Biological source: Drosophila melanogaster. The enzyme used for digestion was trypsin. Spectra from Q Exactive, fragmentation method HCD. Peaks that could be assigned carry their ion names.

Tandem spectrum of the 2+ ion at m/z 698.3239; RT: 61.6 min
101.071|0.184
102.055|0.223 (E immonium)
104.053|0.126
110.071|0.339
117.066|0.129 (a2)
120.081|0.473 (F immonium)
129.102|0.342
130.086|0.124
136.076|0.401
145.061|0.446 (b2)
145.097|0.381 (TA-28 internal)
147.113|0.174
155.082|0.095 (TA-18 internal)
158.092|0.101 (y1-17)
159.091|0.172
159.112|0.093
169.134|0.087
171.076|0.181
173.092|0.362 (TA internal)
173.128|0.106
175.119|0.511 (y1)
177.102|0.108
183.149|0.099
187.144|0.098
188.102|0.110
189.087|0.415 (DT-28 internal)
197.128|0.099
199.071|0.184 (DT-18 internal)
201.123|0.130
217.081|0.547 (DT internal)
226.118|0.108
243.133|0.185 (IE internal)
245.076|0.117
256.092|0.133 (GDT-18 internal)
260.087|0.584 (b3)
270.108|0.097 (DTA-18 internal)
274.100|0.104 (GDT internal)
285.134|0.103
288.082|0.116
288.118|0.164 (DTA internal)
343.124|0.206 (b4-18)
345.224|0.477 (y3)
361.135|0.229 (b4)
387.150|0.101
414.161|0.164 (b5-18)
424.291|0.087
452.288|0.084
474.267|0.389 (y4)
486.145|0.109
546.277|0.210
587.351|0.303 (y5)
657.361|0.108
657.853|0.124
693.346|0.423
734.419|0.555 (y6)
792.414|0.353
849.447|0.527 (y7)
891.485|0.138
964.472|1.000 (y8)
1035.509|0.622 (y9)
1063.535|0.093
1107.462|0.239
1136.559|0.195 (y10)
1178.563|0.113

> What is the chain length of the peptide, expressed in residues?
Peptide length = 13 residues.

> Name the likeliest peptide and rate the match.
SGDTADDFIEGLR (prob. 99%)

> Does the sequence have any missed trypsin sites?
None present.

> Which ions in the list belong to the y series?
y1, y3, y4, y5, y6, y7, y8, y9 and y10.

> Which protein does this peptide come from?
Myosin-2 essential light chain (Mlc-c, P54357), residues 78 to 90.

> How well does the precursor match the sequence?
Expected m/z 698.3230; deviation +1.3 ppm.